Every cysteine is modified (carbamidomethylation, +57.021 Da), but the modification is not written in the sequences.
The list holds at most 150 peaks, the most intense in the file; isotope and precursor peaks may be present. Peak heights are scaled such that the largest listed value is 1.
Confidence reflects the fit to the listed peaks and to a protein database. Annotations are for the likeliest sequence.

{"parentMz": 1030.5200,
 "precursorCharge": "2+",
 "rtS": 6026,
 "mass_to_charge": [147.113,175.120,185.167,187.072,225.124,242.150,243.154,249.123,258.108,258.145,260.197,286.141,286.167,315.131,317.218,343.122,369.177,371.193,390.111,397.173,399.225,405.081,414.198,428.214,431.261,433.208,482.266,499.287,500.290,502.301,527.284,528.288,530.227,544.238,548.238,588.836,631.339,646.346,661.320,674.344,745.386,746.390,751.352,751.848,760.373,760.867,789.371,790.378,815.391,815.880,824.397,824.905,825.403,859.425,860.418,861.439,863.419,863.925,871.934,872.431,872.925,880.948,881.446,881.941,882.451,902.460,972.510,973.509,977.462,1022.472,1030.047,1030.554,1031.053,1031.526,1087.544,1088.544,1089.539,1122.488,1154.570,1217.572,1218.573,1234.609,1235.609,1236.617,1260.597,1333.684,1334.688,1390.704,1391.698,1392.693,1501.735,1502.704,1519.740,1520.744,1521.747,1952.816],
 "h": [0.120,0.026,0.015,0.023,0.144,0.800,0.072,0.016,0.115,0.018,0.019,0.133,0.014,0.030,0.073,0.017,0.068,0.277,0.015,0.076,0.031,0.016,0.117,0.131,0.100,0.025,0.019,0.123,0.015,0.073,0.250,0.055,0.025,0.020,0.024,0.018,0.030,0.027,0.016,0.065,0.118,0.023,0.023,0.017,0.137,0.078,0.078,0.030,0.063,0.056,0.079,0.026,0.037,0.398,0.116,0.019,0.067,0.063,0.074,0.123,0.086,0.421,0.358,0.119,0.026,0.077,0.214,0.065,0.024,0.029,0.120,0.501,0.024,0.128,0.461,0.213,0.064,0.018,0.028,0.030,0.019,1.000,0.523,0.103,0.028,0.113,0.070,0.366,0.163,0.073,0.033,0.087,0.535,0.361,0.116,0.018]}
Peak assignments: 147.113 [y1], 260.197 [y2], 317.218 [y3], 431.261 [y4], 502.301 [y5], 631.339 [y6], 745.386 [y7], 859.425 [y8], 972.510 [y9], 1087.544 [y10], 1234.609 [y11], 1333.684 [y12], 1390.704 [y13], 1519.740 [y14], 760.373 [y14²⁺], 824.397 [y15²⁺], 880.948 [y16²⁺], 815.391 [b14²⁺], 1217.572 [y11-NH3], 1501.735 [y14-H2O], 1502.704 [y14-NH3], 815.880 [y15-NH3²⁺], 871.934 [y16-H2O²⁺], 872.431 [y16-NH3²⁺], 863.419 [b15-H2O²⁺], 187.072 [internal EG], 242.150 [internal IQ], 258.108 [internal QE], 286.141 [internal EGV], 315.131 [internal QEG], 371.193 [internal IQE], 414.198 [internal QEGV], 428.214 [internal IQEG], 433.208 [internal EGVF], 243.154 [internal IQ isotope], 746.390 [y7 isotope], 824.905 [y15²⁺ isotope], 825.403 [y15²⁺ 2nd isotope], 863.925 [b15-H2O²⁺ isotope], 872.925 [y16-NH3²⁺ isotope], 881.446 [y16²⁺ isotope], 881.941 [y16²⁺ 2nd isotope], 973.509 [y9 isotope], 1088.544 [y10 isotope], 1089.539 [y10 2nd isotope], 1218.573 [y11-NH3 isotope], 1235.609 [y11 isotope], 1236.617 [y11 2nd isotope], 1334.688 [y12 isotope], 1391.698 [y13 isotope], 1392.693 [y13 2nd isotope], 1520.744 [y14 isotope], 1521.747 [y14 2nd isotope]
Peptide matches:
1. EK[+42.0106]IQEGVFDINNEANGIK | likely, 65%
2. [+42.0106]-EKIQEGVFDINNEANGIK | unlikely, 35%
The fragments leave the site open.
Organism: Homo sapiens
Observed mass: 2059.025 Da

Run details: The sample comes from Homo sapiens. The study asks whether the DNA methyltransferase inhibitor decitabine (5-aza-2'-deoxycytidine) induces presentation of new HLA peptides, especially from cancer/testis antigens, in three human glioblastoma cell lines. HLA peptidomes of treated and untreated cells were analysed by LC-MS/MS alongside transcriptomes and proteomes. Conditions of this sample: material: glioblastoma cell line cells. Note that fragmentation was by HCD.